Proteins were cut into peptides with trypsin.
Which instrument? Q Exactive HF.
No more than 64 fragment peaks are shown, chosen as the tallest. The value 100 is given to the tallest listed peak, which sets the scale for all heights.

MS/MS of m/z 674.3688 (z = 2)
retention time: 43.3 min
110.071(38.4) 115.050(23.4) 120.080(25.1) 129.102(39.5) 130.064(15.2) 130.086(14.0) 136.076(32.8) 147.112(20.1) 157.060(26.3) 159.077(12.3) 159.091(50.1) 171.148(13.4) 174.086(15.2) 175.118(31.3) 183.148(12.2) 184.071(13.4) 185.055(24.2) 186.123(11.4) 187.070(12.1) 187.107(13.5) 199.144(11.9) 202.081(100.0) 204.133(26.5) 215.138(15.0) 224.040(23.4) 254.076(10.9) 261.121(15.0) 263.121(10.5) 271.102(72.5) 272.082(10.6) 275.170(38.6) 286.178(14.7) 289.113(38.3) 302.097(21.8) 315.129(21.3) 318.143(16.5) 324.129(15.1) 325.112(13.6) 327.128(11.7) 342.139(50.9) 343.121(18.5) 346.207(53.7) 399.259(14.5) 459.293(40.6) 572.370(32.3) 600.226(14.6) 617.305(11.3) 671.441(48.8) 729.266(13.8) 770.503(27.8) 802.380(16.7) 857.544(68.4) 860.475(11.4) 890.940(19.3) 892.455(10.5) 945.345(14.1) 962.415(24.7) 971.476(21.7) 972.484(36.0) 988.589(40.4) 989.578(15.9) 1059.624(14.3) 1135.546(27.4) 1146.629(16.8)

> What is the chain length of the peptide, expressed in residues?
Its length is 14 residues.

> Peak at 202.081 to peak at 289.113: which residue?
The step is 87.032; serine (S) has residue mass 87.032 and matches it.

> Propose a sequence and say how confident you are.
- SNSAMSVVILAAGK (confident, 99%)

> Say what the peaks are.
129.102 (y1-H2O), 130.086 (y1-NH3), 147.112 (y1), 159.077 (int. SA), 171.148 (int. VV-CO), 174.086 (a2), 184.071 (b2-H2O), 185.055 (b2-NH3), 186.123 (y2-H2O), 187.107 (y2-NH3), 199.144 (int. VV), 202.081 (b2), 204.133 (y2), 261.121 (a3), 271.102 (b3-H2O), 275.170 (y3), 289.113 (b3), 342.139 (b4-H2O), 343.121 (b4-NH3), 346.207 (y4), 399.259 (int. SVVI), 459.293 (y5), 572.370 (y6), 671.441 (y7), 770.503 (y8), 857.544 (y9), 988.589 (y10), 1059.624 (y11)

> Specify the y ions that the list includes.
y1, y2, y3, y4, y5, y6, y7, y8, y9, y10 and y11.